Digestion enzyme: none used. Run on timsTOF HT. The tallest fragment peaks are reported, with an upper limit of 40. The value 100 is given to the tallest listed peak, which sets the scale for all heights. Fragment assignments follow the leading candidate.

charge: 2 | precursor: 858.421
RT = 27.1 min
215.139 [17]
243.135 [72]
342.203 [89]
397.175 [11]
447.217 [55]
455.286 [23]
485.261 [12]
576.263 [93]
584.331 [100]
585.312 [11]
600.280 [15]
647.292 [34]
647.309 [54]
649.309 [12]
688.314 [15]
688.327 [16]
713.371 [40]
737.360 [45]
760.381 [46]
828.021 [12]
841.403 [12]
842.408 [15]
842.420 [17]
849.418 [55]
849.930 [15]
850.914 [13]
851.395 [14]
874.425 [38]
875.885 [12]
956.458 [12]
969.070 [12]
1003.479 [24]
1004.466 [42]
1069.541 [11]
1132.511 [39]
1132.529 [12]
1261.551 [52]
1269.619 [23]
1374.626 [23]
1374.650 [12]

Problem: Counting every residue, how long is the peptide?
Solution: Residue count: 15.

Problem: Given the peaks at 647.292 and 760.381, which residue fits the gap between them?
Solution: Taking the difference yields 113.089, in agreement with leucine or isoleucine (L/I), residue mass 113.084.

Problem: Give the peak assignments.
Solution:
447.22 y4
576.26 y5
647.29 y6
760.38 y7
874.43 y8
1003.48 y9
1132.51 y10
1261.55 y11
1374.65 y12
737.36 y13^2+
243.14 b2
342.20 b3
455.29 b4
584.33 b5
713.37 b6
842.42 b7
956.46 b8
1069.54 b9
1269.62 b11
215.14 a2
849.42 prec-H2O^2+

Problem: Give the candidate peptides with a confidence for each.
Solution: LEVLEEENLAENADK (prob. 99%)